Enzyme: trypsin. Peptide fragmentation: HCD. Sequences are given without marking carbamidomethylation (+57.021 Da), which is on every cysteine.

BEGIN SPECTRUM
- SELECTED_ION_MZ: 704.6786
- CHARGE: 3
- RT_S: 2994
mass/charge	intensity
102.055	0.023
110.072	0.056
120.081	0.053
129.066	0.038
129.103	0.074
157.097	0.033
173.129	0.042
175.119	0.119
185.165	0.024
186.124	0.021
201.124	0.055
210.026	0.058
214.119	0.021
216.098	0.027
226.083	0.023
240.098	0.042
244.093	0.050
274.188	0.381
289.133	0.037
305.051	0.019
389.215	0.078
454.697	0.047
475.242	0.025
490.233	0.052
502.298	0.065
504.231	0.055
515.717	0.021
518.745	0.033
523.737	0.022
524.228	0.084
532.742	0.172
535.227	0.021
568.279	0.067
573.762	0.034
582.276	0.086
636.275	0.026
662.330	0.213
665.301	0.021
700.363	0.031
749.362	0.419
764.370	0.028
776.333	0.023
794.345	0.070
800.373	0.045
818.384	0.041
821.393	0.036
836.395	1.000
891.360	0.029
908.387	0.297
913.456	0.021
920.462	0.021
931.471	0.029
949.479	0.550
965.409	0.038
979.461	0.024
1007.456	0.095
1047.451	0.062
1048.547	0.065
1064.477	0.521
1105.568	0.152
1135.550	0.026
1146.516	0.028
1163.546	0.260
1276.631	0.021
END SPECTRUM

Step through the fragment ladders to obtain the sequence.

The neutral mass calculated from the precursor m/z 704.6786 and charge 3+ is 2111.014 Da.

Start at 19.018 (water plus a proton) and follow the y series from the C-terminus:
y1 175.119: +156.101 = R
y2 274.188: +99.069 = V
y3 389.215: +115.027 = D
y4 502.298: +113.083 = L/I
y5 662.330: +160.032 = C(+57.02)
y6 749.362: +87.032 = S
y7 836.395: +87.033 = S
y8 949.479: +113.084 = L/I
y9 1048.547: +99.068 = V
y10 1105.568: +57.021 = G
Whole peptide (MH+) minus the last y ion: 1006.45 = a gap that this step does not resolve

b ions: N-terminus first, starting mass one proton (1.007):
b2 244.093: +243.086 = possibly D + Q, or E + N, or G + W
b? 535.227: +291.134 = possibly Q + Y
b? 636.275: +101.048 = T
b? 794.345: +158.070 = possibly A + S, or G + T
b? 908.387: +114.042 = N
b? 1007.456: +99.069 = V
b? 1064.477: +57.021 = G
b? 1163.546: +99.069 = V
b? 1276.631: +113.085 = L/I

These steps get as far as {243.086}{291.134}T{158.070}NVGVLSSCLDVR, leaving the gaps open. L stands for leucine or isoleucine, which have the same mass.

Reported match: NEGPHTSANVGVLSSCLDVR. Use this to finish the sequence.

- NE: calculated 243.086, observed 243.086
- GPH: calculated 291.133, observed 291.134
- SA: calculated 158.069, observed 158.070
Total: 2111.007 Da calculated, 2111.014 Da from the precursor.

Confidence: 99%
Fragment ions: 102.055 immonium E, 110.072 immonium H, 129.103 VG-CO internal, 157.097 VG internal, 173.129 LS-CO internal, 175.119 y1, 186.124 NV-CO internal, 201.124 LS internal, 214.119 NV internal, 216.098 a2, 226.083 b2-H2O, 244.093 b2, 274.188 y2, 389.215 y3, 454.697 b9^2+, 475.242 y8^2+, 502.298 y4, 504.231 b10^2+, 523.737 b11-H2O^2+, 524.228 b11-NH3^2+, 532.742 b11^2+, 535.227 b5, 573.762 b12-NH3^2+, 582.276 b12^2+, 636.275 b6, 662.330 y5, 749.362 y6, 776.333 b8-H2O, 794.345 b8, 818.384 y7-H2O, 836.395 y7, 891.360 b9-NH3, 908.387 b9, 931.471 y8-H2O, 949.479 y8, 979.461 a10, 1007.456 b10, 1047.451 b11-NH3, 1048.547 y9, 1064.477 b11, 1105.568 y10, 1135.550 a12, 1146.516 b12-NH3, 1163.546 b12, 1276.631 b13